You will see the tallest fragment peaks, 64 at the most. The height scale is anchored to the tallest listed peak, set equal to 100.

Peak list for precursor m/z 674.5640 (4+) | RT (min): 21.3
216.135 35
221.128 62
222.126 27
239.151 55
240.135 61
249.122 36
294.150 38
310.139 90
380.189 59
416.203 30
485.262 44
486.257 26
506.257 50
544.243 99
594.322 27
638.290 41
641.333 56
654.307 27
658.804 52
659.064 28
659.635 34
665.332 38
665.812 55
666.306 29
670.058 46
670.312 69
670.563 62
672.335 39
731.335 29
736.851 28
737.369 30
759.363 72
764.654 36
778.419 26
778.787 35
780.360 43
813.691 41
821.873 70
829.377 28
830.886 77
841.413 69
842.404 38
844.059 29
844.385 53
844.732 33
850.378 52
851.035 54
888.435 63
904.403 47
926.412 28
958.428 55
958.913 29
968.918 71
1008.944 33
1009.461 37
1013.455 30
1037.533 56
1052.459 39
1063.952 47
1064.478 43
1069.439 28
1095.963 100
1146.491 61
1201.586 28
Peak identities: SK internal at 216.135, FT-CO internal at 221.128, b2-H2O at 239.151, b2-NH3 at 240.135, FT internal at 249.122, y2 at 294.150, y6++ at 380.189, y4 at 544.243, precursor-H2O++++ at 670.058, precursor-NH3++++ at 670.312, precursor-NH3++++ 13C at 670.563, y5 at 672.335, b13++ at 736.851, y6 at 759.363, y20+++ at 764.654, b14++ at 780.360, y21+++ at 813.691, b15-H2O++ at 821.873, b15++ at 830.886, b22+++ at 844.059, b8-NH3 at 850.378, b16++ at 904.403, y16++ at 958.428, b17++ at 968.918, y17++ at 1008.944, b9-NH3 at 1013.455, y18++ at 1052.459, y19++ at 1095.963, y20++ at 1146.491
Top hit: KQFTSSTSYNRGDSTFESKSYKM[Oxidation]
ID confidence: 99%
Mods: oxidation on M23
Formula: C115H175N31O42S
Calculated monoisotopic mass: 2694.2232 Da
Cleavages seen: 15 of 22
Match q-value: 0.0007
Precursor neutral mass: 2694.227 Da

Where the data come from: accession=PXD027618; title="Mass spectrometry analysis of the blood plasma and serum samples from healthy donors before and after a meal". The analysed material came from Homo sapiens. Sample conditions: material: blood serum; clinical group: healthy; extract: endogenous peptides (below 10 kDa ultrafiltrate, C18 desalted). Protease: none. Recorded on Q Exactive HF.